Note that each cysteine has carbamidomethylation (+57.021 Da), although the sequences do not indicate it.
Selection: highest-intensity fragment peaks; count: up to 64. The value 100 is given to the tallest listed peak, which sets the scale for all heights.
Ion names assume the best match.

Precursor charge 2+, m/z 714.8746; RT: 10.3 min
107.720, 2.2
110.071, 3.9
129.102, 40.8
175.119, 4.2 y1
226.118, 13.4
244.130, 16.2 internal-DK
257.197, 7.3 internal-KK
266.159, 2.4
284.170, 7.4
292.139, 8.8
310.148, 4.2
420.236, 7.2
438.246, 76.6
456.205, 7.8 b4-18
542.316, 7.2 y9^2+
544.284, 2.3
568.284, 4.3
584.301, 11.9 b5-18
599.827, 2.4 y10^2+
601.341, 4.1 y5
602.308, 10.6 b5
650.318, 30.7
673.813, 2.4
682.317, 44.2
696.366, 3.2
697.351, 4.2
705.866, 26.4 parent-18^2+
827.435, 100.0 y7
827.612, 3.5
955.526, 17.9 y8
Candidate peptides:
1. ETDKKPEAQNLR: 0.99
Modified residues: none | Formula: C59H101N19O22 | Calculated mass: 1427.7369 Da | Mass error: -1.5 ppm | Bonds covered: 6 of 11 | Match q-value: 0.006 | Neutral mass: 1427.735 Da

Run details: This sample is of Nasonia vitripennis origin. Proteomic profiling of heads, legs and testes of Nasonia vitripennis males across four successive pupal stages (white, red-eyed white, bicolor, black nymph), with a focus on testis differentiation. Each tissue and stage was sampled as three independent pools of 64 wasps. enzyme=trypsin. Measured on Q Exactive HF.